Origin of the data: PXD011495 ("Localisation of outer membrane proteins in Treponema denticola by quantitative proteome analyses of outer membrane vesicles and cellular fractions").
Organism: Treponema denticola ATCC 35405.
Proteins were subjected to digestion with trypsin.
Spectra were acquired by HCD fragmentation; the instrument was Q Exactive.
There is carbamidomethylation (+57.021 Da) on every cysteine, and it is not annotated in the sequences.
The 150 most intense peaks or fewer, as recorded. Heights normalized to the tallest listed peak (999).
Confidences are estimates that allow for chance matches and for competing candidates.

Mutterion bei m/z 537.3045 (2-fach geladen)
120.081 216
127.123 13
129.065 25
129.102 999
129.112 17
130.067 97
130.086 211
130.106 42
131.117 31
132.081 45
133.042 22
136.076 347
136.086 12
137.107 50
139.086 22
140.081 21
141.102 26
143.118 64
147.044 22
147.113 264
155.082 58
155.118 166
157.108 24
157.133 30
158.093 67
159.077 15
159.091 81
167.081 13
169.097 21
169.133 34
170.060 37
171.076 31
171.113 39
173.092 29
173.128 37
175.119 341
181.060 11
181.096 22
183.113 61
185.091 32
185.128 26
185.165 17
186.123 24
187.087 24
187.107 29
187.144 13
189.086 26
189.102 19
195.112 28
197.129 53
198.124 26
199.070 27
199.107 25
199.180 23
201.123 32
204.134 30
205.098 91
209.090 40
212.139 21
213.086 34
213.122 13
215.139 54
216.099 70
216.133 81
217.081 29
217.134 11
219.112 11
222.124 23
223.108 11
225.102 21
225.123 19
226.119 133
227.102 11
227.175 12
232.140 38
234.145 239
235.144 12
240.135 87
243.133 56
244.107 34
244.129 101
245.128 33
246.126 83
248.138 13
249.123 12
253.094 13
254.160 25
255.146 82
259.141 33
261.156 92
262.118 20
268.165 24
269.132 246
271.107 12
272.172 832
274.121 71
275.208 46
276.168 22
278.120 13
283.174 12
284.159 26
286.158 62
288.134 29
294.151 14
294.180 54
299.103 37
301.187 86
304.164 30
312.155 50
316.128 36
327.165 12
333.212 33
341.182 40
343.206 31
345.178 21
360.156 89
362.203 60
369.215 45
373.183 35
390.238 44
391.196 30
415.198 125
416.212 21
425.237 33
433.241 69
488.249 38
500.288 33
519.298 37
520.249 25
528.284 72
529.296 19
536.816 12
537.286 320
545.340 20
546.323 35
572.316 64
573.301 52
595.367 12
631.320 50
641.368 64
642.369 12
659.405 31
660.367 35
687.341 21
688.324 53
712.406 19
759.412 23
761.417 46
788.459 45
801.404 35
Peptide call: (+26.02)-MKEIIATNK (fairly confident, 90%)
Modified residues: an acetaldehyde adduct on the N-terminus; Theoretical neutral mass: 1072.5951 Da; Precursor mass error: -0.6 ppm; Explained intensity: 29%; Protein match: Endoribonuclease L-PSP, putative (TDE_2069, Q73KZ8); Position in protein: 1-9; Measured neutral mass: 1072.594 Da; Order not fixed by the main ion series: M1-K2
Assigned peaks:
y1-H2O+	129.102
a1+	130.067
y1-NH3+	130.086
y1+	147.113
y2-NH3+	244.129
y2+	261.156
b2-NH3+	269.132
b2+	286.158
y3-NH3+	345.178
y3+	362.203
b3+	415.198
y4-NH3+	416.212
y4+	433.241
a4+	500.288
b4+	528.284
y5-NH3+	529.296
y5+	546.323
b5+	641.368
b5+ M+1	642.369
y6+	659.405
b6+	712.406
y7+	788.459